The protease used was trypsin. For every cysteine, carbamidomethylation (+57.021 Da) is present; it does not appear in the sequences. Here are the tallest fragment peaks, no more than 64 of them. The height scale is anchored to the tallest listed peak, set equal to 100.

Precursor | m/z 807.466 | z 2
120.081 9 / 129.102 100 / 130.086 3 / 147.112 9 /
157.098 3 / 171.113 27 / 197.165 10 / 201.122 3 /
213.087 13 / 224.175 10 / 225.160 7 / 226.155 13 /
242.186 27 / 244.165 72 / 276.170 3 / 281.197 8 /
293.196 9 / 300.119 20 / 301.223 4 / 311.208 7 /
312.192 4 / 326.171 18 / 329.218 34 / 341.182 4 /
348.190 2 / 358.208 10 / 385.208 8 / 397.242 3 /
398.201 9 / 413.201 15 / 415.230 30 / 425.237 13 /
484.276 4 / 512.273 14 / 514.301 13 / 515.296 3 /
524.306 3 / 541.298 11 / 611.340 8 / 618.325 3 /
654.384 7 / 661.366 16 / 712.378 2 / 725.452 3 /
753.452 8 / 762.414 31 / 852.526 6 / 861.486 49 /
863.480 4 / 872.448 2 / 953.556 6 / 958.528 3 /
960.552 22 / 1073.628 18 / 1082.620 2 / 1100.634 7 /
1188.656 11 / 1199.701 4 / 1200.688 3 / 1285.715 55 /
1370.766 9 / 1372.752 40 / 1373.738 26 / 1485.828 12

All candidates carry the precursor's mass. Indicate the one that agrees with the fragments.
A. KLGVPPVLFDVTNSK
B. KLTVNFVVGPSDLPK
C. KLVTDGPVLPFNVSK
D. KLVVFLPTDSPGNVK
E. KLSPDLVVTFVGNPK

It is E, KLSPDLVVTFVGNPK. Count of matched b and y ions: 5 for A, 6 for B, 4 for C, 6 for D and 23 for E.

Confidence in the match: 0.99
Peak annotations: 147.112 = y1, 244.165 = y2, 358.208 = y3, 415.230 = y4, 514.301 = y5, 661.366 = y6, 762.414 = y7, 861.486 = y8, 960.552 = y9, 1073.628 = y10, 1188.656 = y11, 1285.715 = y12, 1372.752 = y13, 1485.828 = y14, 242.186 = b2, 329.218 = b3, 541.298 = b5, 654.384 = b6, 753.452 = b7, 852.526 = b8, 1100.634 = b10, 1199.701 = b11, 1370.766 = b13, 129.102 = y1-H2O, 130.086 = y1-NH3, 226.155 = y2-H2O, 341.182 = y3-NH3, 398.201 = y4-NH3, 224.175 = b2-H2O, 225.160 = b2-NH3, 311.208 = b3-H2O, 312.192 = b3-NH3, 1082.620 = b10-H2O, 301.223 = a3, 725.452 = a7, 157.098 = int VG, 201.122 = int LS, 213.087 = int PD, 300.119 = int SPD, 326.171 = int PDL, 348.190 = int VTF, 413.201 = int LSPD, 425.237 = int PDLV, 524.306 = int PDLVV, 120.081 = Imm-F